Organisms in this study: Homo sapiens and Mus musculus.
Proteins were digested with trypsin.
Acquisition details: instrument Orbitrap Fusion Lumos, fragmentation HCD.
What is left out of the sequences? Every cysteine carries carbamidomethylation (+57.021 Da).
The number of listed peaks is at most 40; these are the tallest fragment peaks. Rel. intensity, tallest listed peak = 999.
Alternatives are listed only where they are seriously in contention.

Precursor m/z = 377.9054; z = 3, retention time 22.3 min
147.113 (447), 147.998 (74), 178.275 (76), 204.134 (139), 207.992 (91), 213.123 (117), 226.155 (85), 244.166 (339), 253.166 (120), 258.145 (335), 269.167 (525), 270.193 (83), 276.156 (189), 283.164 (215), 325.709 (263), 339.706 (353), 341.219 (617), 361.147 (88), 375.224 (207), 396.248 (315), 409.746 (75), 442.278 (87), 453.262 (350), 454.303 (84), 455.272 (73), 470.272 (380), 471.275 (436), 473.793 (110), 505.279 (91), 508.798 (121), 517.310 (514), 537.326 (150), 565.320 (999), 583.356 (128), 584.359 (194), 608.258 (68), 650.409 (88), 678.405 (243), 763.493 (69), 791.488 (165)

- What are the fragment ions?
  y1 147.113
y2 244.166
y3 341.219
y4 454.303
b5 565.320
b5++ 283.164
b6 678.405
b6++ 339.706
b7 791.488
b7++ 396.248
y2-H2O 226.155
a5 537.326
a6 650.409
a7 763.493
LR internal 270.193

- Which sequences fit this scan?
  ALRSHILPPK (very high, 98%)

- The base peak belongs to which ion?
  At m/z 565.320 the ion is b5, which denotes the first 5 residues (ALRSH), charge 1+.

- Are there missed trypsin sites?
  Yes; the enzyme missed 1, after R3.

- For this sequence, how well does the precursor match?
  The calculated m/z is 377.9047, so the error is +1.7 ppm.

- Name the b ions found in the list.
  b5, b6 and b7.